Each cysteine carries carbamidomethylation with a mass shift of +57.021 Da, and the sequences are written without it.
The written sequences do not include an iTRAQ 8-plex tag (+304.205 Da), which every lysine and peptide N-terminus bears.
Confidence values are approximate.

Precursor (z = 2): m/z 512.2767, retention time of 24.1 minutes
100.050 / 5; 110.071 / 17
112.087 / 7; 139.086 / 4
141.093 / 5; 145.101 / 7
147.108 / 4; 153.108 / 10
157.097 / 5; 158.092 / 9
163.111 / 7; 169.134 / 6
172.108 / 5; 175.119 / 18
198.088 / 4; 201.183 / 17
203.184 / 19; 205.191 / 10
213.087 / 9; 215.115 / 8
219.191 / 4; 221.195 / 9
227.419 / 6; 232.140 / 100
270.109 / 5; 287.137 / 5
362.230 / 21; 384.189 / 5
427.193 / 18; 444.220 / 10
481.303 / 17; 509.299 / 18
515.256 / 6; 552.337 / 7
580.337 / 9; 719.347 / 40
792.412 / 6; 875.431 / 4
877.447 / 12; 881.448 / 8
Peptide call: GFAPDGR (prob. 0.95)
Monoisotopic mass: 1022.5452 Da
Precursor error: -6.2 ppm
Bond coverage: 5 of 6
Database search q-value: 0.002
Observed mass: 1022.539 Da
Peak annotations:
m/z 112.087: Imm-R-NH3
m/z 158.092: y(1)-NH3
m/z 175.119: y(1)
m/z 213.087: int(PD)
m/z 215.115: y(2)-NH3
m/z 232.140: y(2)
m/z 270.109: int(PDG)
m/z 362.230: b(1)
m/z 427.193: y(4)-NH3
m/z 444.220: y(4)
m/z 481.303: a(2)
m/z 509.299: b(2)
m/z 515.256: y(5)
m/z 552.337: a(3)
m/z 580.337: b(3)
m/z 792.412: b(5)

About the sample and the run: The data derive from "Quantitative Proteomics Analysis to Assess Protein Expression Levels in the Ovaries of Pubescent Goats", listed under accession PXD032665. The sample derives from Capra hircus. Sample details: strain: Anhui white goat; material: ovary; itraq mix: prepubertal and pubertal ovaries. Digestion of the proteins employed trypsin. Recorded on Q Exactive HF.